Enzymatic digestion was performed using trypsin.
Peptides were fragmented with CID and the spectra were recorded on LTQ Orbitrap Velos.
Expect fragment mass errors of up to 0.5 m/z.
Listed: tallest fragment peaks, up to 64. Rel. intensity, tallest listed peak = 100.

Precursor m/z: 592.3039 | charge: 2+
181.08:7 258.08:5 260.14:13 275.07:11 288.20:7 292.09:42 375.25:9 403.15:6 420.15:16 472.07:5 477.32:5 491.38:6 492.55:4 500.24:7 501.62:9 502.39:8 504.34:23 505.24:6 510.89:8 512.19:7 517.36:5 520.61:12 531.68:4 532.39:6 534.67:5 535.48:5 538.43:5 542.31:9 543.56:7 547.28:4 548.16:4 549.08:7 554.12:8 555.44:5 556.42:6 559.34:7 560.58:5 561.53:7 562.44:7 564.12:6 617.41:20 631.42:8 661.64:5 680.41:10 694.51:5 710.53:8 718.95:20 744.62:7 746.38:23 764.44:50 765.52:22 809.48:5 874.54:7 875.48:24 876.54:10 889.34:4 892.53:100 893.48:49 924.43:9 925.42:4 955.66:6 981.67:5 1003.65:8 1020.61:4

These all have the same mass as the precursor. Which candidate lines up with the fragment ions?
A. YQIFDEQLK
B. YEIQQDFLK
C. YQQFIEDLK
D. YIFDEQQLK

The answer is C, YQQFIEDLK. Match counts for b and y ions: 7 for A, 5 for B, 13 for C and 4 for D.

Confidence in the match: 0.99
Fragment assignments: 260.14 y2, 275.07 b2-NH3, 292.09 b2, 375.25 y3, 403.15 b3-NH3, 420.15 b3, 504.34 y4, 505.24 y4 isotope, 510.89 y8 2+, 617.41 y5, 680.41 b5, 746.38 y6-H2O, 764.44 y6, 765.52 y6 isotope, 809.48 b6, 874.54 y7-H2O, 875.48 y7-NH3, 876.54 y7-NH3 isotope, 892.53 y7, 893.48 y7 isotope, 924.43 b7, 925.42 b7 isotope